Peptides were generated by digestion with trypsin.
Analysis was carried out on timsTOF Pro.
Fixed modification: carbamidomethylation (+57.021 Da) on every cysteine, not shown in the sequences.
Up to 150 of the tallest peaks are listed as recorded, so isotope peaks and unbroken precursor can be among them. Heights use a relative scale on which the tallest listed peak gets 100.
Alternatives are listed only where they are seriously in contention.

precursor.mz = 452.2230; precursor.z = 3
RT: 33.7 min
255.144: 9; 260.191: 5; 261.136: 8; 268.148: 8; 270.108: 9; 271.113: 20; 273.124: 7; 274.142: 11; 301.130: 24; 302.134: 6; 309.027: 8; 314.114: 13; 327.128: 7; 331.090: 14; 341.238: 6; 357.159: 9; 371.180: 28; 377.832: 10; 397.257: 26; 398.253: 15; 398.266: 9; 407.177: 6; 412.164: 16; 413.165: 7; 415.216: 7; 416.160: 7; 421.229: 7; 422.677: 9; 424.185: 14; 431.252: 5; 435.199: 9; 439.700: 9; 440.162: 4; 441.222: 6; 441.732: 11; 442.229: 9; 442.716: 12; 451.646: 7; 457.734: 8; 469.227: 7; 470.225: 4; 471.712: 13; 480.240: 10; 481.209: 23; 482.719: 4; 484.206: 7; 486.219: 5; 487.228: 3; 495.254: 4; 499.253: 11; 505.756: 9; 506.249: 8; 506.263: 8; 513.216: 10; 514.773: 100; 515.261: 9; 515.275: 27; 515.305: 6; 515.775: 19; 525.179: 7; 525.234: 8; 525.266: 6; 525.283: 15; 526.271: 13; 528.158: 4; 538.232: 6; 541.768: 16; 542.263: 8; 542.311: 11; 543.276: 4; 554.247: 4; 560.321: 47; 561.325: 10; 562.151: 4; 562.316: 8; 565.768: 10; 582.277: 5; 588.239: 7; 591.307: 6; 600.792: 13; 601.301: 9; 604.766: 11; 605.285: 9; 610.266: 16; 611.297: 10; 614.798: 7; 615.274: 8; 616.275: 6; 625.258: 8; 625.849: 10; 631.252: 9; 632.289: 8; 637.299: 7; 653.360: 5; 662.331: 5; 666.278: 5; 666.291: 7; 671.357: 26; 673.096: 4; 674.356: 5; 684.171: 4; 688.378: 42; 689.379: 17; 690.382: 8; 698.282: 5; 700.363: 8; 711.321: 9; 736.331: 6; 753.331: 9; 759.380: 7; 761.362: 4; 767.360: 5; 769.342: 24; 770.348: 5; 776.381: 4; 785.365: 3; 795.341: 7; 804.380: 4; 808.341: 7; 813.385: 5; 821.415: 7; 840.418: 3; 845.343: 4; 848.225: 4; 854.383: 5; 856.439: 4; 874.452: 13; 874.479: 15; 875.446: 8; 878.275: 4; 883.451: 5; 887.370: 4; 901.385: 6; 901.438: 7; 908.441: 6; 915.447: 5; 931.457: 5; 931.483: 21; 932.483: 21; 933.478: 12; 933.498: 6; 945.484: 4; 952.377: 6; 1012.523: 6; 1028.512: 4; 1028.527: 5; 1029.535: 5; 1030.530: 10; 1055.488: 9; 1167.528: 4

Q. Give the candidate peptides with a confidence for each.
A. GPGDPGWQYHLK, almost certain

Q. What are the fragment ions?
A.
270.108 int(PGD)
327.128 b(4)+
397.257 y(3)+
424.185 b(5)+
457.734 y(7)-NH3++
481.209 b(6)+
506.249 y(8)-NH3++
514.773 y(8)++
515.275 y(8)++ 13C
515.775 y(8)++ 13C2
542.311 y(4)-H2O+
560.321 y(4)+
561.325 y(4)+ 13C
600.792 y(10)++
604.766 b(11)++
610.266 int(PGDPGW)
671.357 y(5)-NH3+
688.378 y(5)+
689.379 y(5)+ 13C
690.382 y(5)+ 13C2
769.342 int(PGWQYH)
770.348 int(PGWQYH) 13C
795.341 b(8)+
874.452 y(6)+
931.483 y(7)+
932.483 y(7)+ 13C
1028.527 y(8)+
1029.535 y(8)+ 13C